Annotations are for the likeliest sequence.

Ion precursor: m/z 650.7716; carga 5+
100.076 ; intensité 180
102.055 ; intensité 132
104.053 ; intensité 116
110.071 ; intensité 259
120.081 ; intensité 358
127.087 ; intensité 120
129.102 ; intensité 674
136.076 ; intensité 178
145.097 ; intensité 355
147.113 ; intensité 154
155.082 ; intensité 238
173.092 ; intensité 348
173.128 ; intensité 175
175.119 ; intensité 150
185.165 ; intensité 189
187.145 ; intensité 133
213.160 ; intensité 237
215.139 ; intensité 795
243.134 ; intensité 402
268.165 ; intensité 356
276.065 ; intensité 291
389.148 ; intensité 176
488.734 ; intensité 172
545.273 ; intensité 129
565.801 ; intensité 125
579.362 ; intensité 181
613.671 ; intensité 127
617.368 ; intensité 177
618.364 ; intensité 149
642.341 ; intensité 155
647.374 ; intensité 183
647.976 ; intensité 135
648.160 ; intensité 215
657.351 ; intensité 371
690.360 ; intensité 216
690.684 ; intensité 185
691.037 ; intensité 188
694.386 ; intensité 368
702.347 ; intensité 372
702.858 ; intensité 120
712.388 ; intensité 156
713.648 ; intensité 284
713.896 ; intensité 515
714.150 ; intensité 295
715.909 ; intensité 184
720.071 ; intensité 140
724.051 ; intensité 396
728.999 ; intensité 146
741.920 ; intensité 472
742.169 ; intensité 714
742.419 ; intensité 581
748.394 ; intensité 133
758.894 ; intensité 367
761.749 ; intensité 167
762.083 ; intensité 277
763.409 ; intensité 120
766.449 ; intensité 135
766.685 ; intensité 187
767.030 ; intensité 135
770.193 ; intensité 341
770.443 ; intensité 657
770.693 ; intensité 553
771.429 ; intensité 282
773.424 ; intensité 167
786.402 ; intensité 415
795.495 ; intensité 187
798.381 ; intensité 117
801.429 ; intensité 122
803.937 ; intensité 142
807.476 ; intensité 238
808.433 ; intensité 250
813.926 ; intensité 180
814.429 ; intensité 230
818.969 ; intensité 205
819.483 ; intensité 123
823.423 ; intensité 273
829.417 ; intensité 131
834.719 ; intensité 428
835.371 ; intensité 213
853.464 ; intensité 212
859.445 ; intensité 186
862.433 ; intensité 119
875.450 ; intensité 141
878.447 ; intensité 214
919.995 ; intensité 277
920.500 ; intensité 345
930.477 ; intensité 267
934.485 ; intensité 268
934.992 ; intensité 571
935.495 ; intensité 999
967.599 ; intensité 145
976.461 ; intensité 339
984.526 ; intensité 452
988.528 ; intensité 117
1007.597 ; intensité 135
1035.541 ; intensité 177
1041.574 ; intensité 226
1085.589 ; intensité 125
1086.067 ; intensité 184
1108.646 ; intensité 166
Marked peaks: 129.102 is y(1)-18, 724.051 is y(19)(3+), 657.351 is y(17)(3+), 694.386 is y(5), 268.165 is b(3)-18, 145.097 is a(2), 173.092 is b(2), 920.500 is y(16)(2+) M+1, 762.083 is y(20)(3+) M+1, 919.995 is y(16)(2+), 110.071 is imm(H), 155.082 is b(2)-18, 807.476 is y(6), 814.429 is y(14)-17(2+), 690.360 is y(18)(3+), 715.909 is y(12)(2+), 647.374 is y(11)(2+), 579.362 is y(4), 136.076 is imm(Y), 773.424 is y(13)(2+), 761.749 is y(20)(3+), 1108.646 is y(9), 147.113 is y(1), 967.599 is b(9), 1007.597 is y(8), 613.671 is y(16)(3+), 1085.589 is y(19)(2+), 104.053 is imm(M)
Peptide call: ATLITRTPIITVMGHVDHGKTSLLDYIRK
ID confidence: 99%
PTMs: none
Theoretical neutral mass: 3248.8067 Da
Error: +4.6 ppm
Explained intensity: 27%
Bond coverage: 15 of 28
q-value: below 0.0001
Protein: Translation initiation factor IF-2 (infB, B2UQQ3)
Protein positions: 179-207
Organism: Akkermansia muciniphila
Precursor neutral mass: 3248.822 Da
Order not shown by the fragments: A1-T2, L3-I9, G14-V16, G19-K20, S22-L23, Y26-R28

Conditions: Sample: Akkermansia muciniphila ATCC BAA-835. Sample details: strain: MucT (ATCC BAA-835); material: cells; medium: basal medium; treatment: vehicle control; time: 21 h. The peptides result from digestion with trypsin. These are HCD spectra acquired on Orbitrap Exploris 480.